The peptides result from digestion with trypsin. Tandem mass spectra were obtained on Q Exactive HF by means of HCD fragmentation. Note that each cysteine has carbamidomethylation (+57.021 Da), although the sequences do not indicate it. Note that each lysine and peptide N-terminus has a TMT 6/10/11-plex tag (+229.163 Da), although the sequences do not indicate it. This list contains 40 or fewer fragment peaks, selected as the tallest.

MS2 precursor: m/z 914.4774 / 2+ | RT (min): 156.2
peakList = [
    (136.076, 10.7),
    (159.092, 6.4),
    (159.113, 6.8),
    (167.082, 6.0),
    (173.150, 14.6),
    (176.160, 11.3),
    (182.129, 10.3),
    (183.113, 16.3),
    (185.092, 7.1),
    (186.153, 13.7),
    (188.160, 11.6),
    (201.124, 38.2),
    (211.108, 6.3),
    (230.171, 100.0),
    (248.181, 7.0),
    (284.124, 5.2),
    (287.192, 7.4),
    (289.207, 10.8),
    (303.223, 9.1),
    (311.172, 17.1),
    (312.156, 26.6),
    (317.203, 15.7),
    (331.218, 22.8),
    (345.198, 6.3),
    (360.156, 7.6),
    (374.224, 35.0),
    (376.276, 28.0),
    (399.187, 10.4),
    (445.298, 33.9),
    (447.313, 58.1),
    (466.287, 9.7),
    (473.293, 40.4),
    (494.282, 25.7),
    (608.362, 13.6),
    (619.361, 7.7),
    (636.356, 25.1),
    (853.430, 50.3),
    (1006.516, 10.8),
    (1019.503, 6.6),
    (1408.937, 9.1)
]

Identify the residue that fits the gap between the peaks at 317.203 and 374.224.
Spacing 57.021 -> glycine (G), residue mass 57.021.

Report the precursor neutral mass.
1826.940 Da, which is the difference m/z − 1.00728 multiplied by 2.

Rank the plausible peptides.
SGVYWSWNGDAK
How sure: 0.99

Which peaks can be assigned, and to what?
ion	m/z
tag ion	230.17
y2	447.31
b3	473.29
b2	374.22
a3	445.30
y1	376.28
b4	636.36
b1	317.20
a4	608.36
a1	289.21
y7	1006.52
imm(Y)	136.08
y4	619.36
imm(W)	159.09

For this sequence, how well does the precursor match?
Calculated m/z 914.4751 implies an error of +2.5 ppm.